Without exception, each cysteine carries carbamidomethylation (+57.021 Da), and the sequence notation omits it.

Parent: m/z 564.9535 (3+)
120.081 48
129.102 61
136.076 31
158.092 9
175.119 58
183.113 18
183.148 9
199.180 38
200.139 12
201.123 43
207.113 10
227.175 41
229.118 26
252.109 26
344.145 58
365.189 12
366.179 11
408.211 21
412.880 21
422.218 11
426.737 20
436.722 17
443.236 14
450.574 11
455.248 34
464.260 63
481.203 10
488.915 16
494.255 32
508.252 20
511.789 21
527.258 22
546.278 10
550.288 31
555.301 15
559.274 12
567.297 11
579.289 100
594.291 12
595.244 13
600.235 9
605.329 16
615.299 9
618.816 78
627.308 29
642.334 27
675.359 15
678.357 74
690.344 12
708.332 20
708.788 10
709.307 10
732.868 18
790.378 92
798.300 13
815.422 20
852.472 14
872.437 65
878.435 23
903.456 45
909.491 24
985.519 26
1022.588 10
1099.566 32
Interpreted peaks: y1 +R = 175.119; y4 +AAF = 464.260; y5 +D = 579.289; y6 +V = 678.357; y7 +H = 815.422; y7^2 = 408.211; y8 +G = 872.437; y8^2 = 436.722; y9 +I = 985.519; y10 +N = 1099.566; y10^2 = 550.288; y11^2 +H = 618.816; y12^2 +I = 675.359; y12^3 = 450.574; y13^2 +D = 732.868; y13^3 = 488.915; y14^2 +D = 790.378; y14^3 = 527.258; b2 +LD = 229.118; b3 +D = 344.145; b5 +IH = 594.291; b6 +N = 708.332; b8 +IG = 878.435; b9^2 +H = 508.252; b11^2 +VD = 615.299; y1-17 = 158.092; a2 = 201.123; p-17^3 = 559.274; int. HN = 252.109; int. DIH = 366.179; int. HNIG = 422.218; int. DDIH = 481.203; immonium F = 120.081
Assignment: LDDIHNIGHVDAAFR
Confidence: near certain
Molecular formula: C74H113N23O23
Theoretical neutral mass: 1691.8380 Da
Error: +0.4 ppm
Explained intensity: 63%
Cleavages seen: 12 of 14
Observed mass: 1691.839 Da
Order not shown by the fragments: A12-F14

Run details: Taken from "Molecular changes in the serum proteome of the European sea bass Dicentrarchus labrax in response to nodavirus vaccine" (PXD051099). The sample analysed here came from Dicentrarchus labrax. Conditions of this sample: material: blood serum. The proteins underwent trypsin digestion. Spectra were acquired on Orbitrap Exploris 480.